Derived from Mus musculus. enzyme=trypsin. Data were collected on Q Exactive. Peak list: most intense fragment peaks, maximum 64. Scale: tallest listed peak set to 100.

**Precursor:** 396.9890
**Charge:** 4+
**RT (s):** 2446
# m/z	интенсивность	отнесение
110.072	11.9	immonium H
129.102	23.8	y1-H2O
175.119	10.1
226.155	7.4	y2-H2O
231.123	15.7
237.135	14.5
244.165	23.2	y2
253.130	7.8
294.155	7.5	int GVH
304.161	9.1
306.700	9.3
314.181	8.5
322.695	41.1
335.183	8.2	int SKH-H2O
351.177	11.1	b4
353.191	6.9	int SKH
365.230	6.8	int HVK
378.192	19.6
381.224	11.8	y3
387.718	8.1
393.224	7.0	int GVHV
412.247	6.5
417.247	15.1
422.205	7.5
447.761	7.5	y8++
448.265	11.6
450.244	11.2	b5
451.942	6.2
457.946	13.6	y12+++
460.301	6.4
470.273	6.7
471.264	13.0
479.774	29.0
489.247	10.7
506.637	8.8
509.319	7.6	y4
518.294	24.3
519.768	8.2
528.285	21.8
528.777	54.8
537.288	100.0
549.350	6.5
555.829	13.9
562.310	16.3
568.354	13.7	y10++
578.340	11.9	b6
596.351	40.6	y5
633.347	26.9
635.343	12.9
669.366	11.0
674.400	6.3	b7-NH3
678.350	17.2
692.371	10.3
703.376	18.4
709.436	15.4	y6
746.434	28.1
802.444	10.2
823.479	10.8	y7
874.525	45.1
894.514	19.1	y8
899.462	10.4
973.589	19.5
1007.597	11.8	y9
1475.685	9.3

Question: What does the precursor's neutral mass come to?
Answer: 1583.927 Da, which is the difference m/z − 1.00728 multiplied by 4.

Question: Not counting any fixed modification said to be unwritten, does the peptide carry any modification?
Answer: No modification to report.

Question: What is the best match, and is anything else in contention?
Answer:
#1 GGVHVKLANLSKHPK [99%]